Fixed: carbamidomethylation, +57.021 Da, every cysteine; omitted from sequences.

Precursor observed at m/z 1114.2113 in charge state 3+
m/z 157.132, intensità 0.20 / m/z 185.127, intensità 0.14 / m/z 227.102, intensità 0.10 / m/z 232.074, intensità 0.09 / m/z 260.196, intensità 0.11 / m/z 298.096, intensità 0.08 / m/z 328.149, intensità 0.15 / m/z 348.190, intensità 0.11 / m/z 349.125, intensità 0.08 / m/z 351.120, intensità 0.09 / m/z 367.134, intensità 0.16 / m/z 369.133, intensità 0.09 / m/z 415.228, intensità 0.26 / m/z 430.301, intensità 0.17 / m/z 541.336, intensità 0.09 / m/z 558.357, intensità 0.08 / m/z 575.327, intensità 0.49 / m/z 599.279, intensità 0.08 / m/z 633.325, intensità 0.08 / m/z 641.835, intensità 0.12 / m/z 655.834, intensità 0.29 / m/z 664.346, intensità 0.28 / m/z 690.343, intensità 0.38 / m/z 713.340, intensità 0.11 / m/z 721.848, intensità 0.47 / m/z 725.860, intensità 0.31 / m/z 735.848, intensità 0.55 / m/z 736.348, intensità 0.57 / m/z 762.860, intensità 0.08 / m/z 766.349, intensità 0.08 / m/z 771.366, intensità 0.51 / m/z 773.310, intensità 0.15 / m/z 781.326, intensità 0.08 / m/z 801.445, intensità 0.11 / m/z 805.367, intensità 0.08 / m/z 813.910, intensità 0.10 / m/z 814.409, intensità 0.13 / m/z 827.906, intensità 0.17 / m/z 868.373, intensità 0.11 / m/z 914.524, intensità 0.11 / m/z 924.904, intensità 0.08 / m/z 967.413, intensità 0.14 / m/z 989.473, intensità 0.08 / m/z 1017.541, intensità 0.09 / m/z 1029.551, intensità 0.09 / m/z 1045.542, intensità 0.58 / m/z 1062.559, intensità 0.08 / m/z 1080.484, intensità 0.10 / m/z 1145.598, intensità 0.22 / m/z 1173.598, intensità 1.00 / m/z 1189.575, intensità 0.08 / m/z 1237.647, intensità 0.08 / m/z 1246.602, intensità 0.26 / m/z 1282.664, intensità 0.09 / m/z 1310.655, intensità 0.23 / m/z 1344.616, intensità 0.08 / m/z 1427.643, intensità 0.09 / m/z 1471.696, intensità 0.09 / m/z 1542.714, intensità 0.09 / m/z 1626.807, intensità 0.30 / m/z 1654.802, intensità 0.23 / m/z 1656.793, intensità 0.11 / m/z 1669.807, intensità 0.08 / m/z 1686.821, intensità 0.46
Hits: {"AIYARPPFEQHCAIPETLGCDLNEQGLLK": "confident"}
Modifications: only the fixed ones | Calculated monoisotopic mass: 3339.6380 Da | Error: -7.8 ppm | Matched intensity: 66% | Bonds covered: 17 of 28 | Source protein: FAD-dependent pyridine nucleotide-disulphide oxidoreductase (Fjoh_0929, A5FLF0) | Measured neutral mass: 3339.612 Da
Fragment assignments:
m/z 157.132, intensità 0.20 a2 / m/z 185.127, intensità 0.14 b2 / m/z 227.102, intensità 0.10 internal-PE / m/z 232.074, intensità 0.09 internal-CA / m/z 260.196, intensità 0.11 y2 / m/z 298.096, intensità 0.08 internal-HC / m/z 328.149, intensità 0.15 internal-PET / m/z 348.190, intensità 0.11 b3 / m/z 349.125, intensità 0.08 unassigned / m/z 351.120, intensità 0.09 unassigned / m/z 367.134, intensità 0.16 unassigned / m/z 369.133, intensità 0.09 internal-HCA / m/z 415.228, intensità 0.26 unassigned / m/z 430.301, intensità 0.17 y4 / m/z 541.336, intensità 0.09 y5-NH3 / m/z 558.357, intensità 0.08 y5 / m/z 575.327, intensità 0.49 b5 / m/z 599.279, intensità 0.08 internal-PPFEQ / m/z 633.325, intensità 0.08 unassigned / m/z 641.835, intensità 0.12 unassigned / m/z 655.834, intensità 0.29 b11++ / m/z 664.346, intensità 0.28 unassigned / m/z 690.343, intensità 0.38 unassigned / m/z 713.340, intensità 0.11 unassigned / m/z 721.848, intensità 0.47 unassigned / m/z 725.860, intensità 0.31 unassigned / m/z 735.848, intensità 0.55 b12++ / m/z 736.348, intensità 0.57 b12++ isotope / m/z 762.860, intensità 0.08 unassigned / m/z 766.349, intensità 0.08 unassigned / m/z 771.366, intensità 0.51 b13++ / m/z 773.310, intensità 0.15 unassigned / m/z 781.326, intensità 0.08 unassigned / m/z 801.445, intensità 0.11 y7 / m/z 805.367, intensità 0.08 unassigned / m/z 813.910, intensità 0.10 unassigned / m/z 814.409, intensità 0.13 unassigned / m/z 827.906, intensità 0.17 b14++ / m/z 868.373, intensità 0.11 unassigned / m/z 914.524, intensità 0.11 y8 / m/z 924.904, intensità 0.08 unassigned / m/z 967.413, intensità 0.14 unassigned / m/z 989.473, intensità 0.08 unassigned / m/z 1017.541, intensità 0.09 a9 / m/z 1029.551, intensità 0.09 y9 / m/z 1045.542, intensità 0.58 b9 / m/z 1062.559, intensità 0.08 unassigned / m/z 1080.484, intensità 0.10 unassigned / m/z 1145.598, intensità 0.22 a10 / m/z 1173.598, intensità 1.00 b10 / m/z 1189.575, intensità 0.08 y10 / m/z 1237.647, intensità 0.08 unassigned / m/z 1246.602, intensità 0.26 y11 / m/z 1282.664, intensità 0.09 a11 / m/z 1310.655, intensità 0.23 b11 / m/z 1344.616, intensità 0.08 unassigned / m/z 1427.643, intensità 0.09 unassigned / m/z 1471.696, intensità 0.09 unassigned / m/z 1542.714, intensità 0.09 unassigned / m/z 1626.807, intensità 0.30 a14 / m/z 1654.802, intensità 0.23 b14 / m/z 1656.793, intensità 0.11 unassigned / m/z 1669.807, intensità 0.08 y15-NH3 / m/z 1686.821, intensità 0.46 y15

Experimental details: The material is from Flavobacterium johnsoniae UW101. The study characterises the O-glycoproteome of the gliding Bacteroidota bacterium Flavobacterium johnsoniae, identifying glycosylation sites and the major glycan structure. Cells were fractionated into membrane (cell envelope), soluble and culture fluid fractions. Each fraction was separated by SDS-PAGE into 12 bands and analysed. Sample conditions: strain: UW101; material: soluble fraction; extract: SDS-PAGE gel bands, trypsin digest. Cleaved with trypsin. The mass spectrometer was Orbitrap Fusion Lumos.